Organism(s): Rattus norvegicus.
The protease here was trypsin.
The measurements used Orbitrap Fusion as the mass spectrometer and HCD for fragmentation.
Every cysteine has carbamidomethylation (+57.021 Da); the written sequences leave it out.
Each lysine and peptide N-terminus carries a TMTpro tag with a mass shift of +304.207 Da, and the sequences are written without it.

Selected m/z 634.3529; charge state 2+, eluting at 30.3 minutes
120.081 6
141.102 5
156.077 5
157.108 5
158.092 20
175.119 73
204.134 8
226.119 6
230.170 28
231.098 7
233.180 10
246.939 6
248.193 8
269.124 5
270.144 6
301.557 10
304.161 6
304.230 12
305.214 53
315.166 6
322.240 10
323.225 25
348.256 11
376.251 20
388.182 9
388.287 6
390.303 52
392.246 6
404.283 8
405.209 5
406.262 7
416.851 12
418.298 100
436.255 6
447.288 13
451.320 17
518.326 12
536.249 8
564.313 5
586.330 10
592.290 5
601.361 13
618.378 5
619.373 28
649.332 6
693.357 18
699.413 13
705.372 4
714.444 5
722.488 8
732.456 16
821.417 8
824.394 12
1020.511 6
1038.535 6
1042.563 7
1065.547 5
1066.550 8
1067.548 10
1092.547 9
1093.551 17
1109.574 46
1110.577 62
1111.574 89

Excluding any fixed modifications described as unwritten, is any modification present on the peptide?
Negative.

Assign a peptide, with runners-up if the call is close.
AAATLMTER, confident, 99%

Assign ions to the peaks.
y1-H2O 157.108
y1-NH3 158.092
y1 175.119
y2 304.161
whole tag 305.214
a1 348.256
b1 376.251
y3-NH3 388.182
y3 405.209
b2 447.288
b3 518.326
y4 536.249
b4-H2O 601.361
b4 619.373
y5 649.332
b5-H2O 714.444
b5 732.456
y7 821.417

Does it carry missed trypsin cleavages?
There are none.

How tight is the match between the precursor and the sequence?
The error is -1.1 ppm relative to the theoretical m/z of 634.3536.

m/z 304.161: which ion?
The ion at m/z 304.161 is y2, corresponding to the last 2 residues (ER), charge 1+.

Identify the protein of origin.
Band 3 anion transport protein (Slc4a1, P23562), residues 297 to 305; the same sequence is also encoded elsewhere (other genes: 1).